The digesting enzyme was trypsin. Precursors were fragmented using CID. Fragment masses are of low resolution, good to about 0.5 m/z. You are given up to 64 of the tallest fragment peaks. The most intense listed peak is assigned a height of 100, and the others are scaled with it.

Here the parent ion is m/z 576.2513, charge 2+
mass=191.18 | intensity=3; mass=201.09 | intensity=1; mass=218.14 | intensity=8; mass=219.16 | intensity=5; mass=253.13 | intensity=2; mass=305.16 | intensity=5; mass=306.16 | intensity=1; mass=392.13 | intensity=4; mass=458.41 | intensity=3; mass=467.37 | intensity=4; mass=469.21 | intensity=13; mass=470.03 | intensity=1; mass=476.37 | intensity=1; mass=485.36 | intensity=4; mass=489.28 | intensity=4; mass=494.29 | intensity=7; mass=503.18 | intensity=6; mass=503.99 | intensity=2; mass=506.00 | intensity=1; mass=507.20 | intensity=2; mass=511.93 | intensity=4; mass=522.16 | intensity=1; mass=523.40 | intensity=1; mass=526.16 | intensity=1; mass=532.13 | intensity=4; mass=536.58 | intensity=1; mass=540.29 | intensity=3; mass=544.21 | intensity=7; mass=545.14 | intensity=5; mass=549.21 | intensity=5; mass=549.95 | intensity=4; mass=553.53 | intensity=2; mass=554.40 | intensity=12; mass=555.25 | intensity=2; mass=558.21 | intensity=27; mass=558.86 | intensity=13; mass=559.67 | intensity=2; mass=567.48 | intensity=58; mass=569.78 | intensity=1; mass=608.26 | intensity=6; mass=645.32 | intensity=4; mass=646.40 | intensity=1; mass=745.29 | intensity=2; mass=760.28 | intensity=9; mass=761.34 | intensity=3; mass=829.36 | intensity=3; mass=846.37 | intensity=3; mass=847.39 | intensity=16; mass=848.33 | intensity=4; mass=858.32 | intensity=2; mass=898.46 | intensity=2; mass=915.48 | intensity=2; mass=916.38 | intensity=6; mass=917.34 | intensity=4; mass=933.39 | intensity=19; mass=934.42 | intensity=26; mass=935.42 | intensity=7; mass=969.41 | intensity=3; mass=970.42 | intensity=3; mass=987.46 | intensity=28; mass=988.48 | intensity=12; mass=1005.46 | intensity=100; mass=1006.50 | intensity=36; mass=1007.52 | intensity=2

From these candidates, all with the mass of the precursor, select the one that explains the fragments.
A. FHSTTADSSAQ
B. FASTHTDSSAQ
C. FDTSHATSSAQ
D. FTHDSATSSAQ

FASTHTDSSAQ, listed as B.

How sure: 0.99
Peak identities:
191.18	a2+
218.14	y2+
219.16	b2+
305.16	y3+
392.13	y4+
467.37	y9++
489.28	y5-H2O+
507.20	y5+
544.21	b5+
567.48	prec-H2O++
608.26	y6+
645.32	b6+
646.40	b6+ isotope
745.29	y7+
760.28	b7+
761.34	b7+ isotope
846.37	y8+
847.39	b8+
848.33	b8+ isotope
933.39	y9+
934.42	b9+
935.42	b9+ isotope
987.46	b10-H2O+ or y10-NH3+
1005.46	b10+
1006.50	b10+ isotope